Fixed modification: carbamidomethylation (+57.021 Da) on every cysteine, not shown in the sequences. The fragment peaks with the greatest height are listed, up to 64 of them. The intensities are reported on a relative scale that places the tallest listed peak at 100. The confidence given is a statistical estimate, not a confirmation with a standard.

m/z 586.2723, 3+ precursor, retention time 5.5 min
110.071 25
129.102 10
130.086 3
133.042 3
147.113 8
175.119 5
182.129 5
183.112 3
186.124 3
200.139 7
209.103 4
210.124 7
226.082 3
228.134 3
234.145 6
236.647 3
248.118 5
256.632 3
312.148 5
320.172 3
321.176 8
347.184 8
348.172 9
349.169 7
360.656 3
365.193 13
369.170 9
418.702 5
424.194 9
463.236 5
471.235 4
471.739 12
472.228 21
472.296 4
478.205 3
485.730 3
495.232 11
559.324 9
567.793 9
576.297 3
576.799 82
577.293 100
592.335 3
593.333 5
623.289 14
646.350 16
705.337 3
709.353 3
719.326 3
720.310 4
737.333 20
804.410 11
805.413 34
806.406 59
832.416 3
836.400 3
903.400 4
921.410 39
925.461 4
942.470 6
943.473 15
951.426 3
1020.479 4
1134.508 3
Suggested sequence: HASQAQNVDCSSPTVR (confidence 99%)
Monoisotopic mass: 1755.7958 Da
Mass error: -0.4 ppm
Intensity explained: 30%
Bond coverage: 11 of 15
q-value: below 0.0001
Measured neutral mass: 1755.795 Da
Order not fixed by the main ion series: H1-A2, S3-Q4, P13-V15
Fragment ions: {"y1": 175.119, "y4++": 236.647, "y5": 559.324, "y6": 646.350, "y8": 921.410, "y9": 1020.479, "b2": 209.103, "b4": 424.194, "b5": 495.232, "b5++": 248.118, "b6": 623.289, "b6++": 312.148, "b7": 737.333, "b7++": 369.170, "b8": 836.400, "b8++": 418.702, "b9": 951.426, "y4-NH3++": 228.134, "y8-H2O": 903.400, "b5-NH3": 478.205, "b7-H2O": 719.326, "b7-NH3": 720.310, "b7-NH3++": 360.656, "immonium H": 110.071, "immonium C(cam)": 133.042}

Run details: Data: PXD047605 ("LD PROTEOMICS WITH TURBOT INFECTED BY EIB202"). Organism of origin: Scophthalmus maximus. The sample: material: liver lipid droplets; time: 48 hours post-injection; treatment: PBS injection (control). The digestion used trypsin. Spectra from Q Exactive HF, fragmentation method HCD.